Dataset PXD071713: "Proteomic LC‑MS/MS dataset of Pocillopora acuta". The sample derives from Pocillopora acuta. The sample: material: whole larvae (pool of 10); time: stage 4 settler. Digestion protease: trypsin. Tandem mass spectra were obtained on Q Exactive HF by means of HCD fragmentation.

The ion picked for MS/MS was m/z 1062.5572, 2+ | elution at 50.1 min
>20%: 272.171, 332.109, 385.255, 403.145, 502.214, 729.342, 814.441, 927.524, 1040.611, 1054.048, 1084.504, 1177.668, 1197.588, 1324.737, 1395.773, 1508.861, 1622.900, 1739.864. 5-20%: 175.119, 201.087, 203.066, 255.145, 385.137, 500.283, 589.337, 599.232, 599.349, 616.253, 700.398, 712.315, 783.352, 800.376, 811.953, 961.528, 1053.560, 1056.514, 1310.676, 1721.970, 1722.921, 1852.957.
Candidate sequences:
  SDEAVNLAFHILNTVDIPR - confident
Chemical formula: C94H150N26O30
Monoisotopic mass: 2123.1011 Da
Precursor mass error: -0.6 ppm
Share of listed intensity explained: 99%
Bond coverage: 17 of 18
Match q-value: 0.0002
Precursor neutral mass: 2123.100 Da
Residues whose order the peaks leave open: S1-D2
Ion assignments: 175.119 (y1) | 201.087 (int(EA)) | 203.066 (b2) | 255.145 (y2-NH3) | 272.171 (y2) | 332.109 (b3) | 385.137 (b4-H2O) | 385.255 (y3) | 403.145 (b4) | 500.283 (y4) | 502.214 (b5) | 589.337 (y10 2+) | 599.232 (b6-NH3) | 599.349 (y5) | 616.253 (b6) | 700.398 (y6) | 712.315 (b7-NH3) | 729.342 (b7) | 783.352 (b8-NH3) | 800.376 (b8) | 811.953 (y14 2+) | 814.441 (y7) | 927.524 (y8) | 961.528 (y17 2+) | 1040.611 (y9) | 1053.560 (p-H2O 2+) | 1054.048 (p-NH3 2+) | 1056.514 (a10) | 1084.504 (b10) | 1177.668 (y10) | 1197.588 (b11) | 1310.676 (b12) | 1324.737 (y11) | 1395.773 (y12) | 1508.861 (y13) | 1622.900 (y14) | 1721.970 (y15) | 1739.864 (b16) | 1852.957 (b17)